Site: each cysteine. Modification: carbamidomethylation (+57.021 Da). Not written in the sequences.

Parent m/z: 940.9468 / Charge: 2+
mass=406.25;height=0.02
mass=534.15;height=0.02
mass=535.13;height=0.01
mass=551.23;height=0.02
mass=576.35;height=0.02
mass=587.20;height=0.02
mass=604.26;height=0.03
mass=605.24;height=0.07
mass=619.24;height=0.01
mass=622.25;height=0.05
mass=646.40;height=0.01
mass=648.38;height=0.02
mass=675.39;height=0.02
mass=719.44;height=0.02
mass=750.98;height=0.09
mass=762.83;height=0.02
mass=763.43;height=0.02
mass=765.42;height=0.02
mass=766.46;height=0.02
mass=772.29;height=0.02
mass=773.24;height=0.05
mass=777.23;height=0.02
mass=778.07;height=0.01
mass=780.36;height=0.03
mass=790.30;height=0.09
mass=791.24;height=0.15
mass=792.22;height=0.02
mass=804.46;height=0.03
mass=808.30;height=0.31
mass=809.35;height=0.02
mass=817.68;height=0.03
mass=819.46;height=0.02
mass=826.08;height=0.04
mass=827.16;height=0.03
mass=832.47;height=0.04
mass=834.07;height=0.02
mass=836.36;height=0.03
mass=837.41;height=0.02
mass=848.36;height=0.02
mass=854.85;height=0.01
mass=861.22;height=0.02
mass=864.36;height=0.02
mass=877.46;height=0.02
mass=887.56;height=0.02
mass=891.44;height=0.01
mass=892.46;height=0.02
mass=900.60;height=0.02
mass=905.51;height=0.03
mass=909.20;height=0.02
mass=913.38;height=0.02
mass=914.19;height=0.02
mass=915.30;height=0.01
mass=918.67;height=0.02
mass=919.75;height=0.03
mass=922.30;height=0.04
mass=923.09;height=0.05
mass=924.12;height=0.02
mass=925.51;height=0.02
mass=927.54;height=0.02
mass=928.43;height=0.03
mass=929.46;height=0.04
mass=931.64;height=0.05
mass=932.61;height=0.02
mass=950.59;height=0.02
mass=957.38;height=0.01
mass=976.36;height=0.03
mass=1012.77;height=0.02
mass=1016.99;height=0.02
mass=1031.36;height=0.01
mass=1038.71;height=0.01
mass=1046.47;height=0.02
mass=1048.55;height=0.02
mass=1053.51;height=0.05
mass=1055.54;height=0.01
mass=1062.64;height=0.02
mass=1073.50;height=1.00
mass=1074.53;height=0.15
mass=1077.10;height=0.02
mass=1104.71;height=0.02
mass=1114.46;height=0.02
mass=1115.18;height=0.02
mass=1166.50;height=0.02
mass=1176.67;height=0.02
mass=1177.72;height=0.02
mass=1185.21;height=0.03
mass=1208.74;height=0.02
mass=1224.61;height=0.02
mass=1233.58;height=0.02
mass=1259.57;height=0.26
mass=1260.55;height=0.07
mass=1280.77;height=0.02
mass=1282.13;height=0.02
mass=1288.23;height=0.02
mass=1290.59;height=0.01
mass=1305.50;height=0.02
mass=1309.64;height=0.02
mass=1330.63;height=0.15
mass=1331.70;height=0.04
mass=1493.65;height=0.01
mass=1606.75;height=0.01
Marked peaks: 551.23: b5, 604.26: b6-H2O, 605.24: b6-NH3, 622.25: b6, 675.39: y7, 780.36: a7, 790.30: b7-H2O, 791.24: b7-NH3, 792.22: b7-NH3 isotope, 804.46: y8, 808.30: b7, 809.35: b7 isotope, 877.46: a8, 976.36: y10, 1073.50: y11, 1074.53: y11 isotope, 1259.57: y12, 1260.55: y12 isotope, 1330.63: y13, 1331.70: y13 isotope
Match: GDTNYAWPTAEVAVMGAK - very strong
Modified residues: none
Elemental formula: C83H125N21O27S
Bond coverage: 6 of 17
Measured neutral mass: 1879.879 Da
Residues the ladder does not order: G1-Y5, T9-A10, V12-K18

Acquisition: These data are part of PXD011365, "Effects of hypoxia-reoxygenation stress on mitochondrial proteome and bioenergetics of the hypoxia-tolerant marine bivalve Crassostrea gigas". Taxon: Magallana gigas. The enzyme used for digestion was trypsin. Fragment masses are of low resolution, good to about 0.5 m/z.